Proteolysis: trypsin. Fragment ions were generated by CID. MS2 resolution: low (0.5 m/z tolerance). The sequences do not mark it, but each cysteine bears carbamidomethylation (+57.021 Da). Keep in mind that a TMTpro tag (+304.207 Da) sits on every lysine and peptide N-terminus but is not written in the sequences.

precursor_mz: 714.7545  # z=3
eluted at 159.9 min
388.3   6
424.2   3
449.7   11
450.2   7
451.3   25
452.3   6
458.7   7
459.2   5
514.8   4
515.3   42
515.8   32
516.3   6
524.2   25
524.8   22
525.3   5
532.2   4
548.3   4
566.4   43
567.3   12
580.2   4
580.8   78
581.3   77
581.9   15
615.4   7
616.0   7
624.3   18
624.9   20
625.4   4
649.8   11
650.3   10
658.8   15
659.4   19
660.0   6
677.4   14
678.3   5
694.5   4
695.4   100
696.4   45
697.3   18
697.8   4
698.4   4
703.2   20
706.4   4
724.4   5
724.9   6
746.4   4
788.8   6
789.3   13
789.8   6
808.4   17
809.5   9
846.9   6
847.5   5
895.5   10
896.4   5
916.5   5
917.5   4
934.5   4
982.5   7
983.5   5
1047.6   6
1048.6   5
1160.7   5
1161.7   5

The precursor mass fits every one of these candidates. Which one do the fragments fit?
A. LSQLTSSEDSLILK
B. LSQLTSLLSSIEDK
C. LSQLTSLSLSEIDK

Choose B, LSQLTSLLSSIEDK.

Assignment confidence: confident
Ions assigned: 695.4 -> y3 | 580.8 -> b8++ | 696.4 -> y3 M+1 | 566.4 -> y2 | 515.3 -> b7-H2O++ | 451.3 -> y1 | 524.2 -> b7++ | 624.9 -> b9++ | 808.4 -> y4 | 658.8 -> b10-H2O++ | 677.4 -> y3-H2O | 789.3 -> b12++ | 567.3 -> y2 M+1 | 895.5 -> y5 | 809.5 -> y4 M+1 | 982.5 -> y6 | 1047.6 -> b7 | 452.3 -> y1 M+1 | 1160.7 -> b8 | 1048.6 -> b7 M+1 | 1161.7 -> b8 M+1 | 983.5 -> y6 M+1 | 896.4 -> y5 M+1 | 847.5 -> b5 | 934.5 -> b6